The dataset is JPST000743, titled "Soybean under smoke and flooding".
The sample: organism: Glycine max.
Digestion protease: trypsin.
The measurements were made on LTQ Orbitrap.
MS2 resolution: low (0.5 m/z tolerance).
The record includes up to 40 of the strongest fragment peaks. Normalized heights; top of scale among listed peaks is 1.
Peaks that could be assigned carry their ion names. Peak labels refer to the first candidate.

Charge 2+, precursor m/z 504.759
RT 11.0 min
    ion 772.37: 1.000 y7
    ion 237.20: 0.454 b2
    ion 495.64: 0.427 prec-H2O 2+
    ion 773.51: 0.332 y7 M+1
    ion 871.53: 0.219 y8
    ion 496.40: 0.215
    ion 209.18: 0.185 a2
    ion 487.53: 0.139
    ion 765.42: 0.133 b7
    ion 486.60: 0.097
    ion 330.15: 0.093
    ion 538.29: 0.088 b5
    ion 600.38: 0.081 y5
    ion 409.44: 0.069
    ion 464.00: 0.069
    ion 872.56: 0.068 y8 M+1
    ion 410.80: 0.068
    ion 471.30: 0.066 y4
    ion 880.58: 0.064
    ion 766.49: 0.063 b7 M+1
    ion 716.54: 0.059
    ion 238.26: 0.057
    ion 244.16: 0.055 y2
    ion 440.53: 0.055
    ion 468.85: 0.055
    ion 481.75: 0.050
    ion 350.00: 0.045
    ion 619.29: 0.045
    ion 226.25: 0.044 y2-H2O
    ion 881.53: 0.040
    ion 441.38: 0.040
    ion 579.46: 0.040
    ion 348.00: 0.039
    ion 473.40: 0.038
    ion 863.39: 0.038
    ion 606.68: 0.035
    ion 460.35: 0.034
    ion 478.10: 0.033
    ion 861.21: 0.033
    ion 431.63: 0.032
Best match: HVGDEINPK (high, 99%)
Backbone bonds with an ion: 5 of 8 | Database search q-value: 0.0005 | Observed mass: 1007.503 Da | Residues the ladder does not order: G3-D4, I6-N7, P8-K9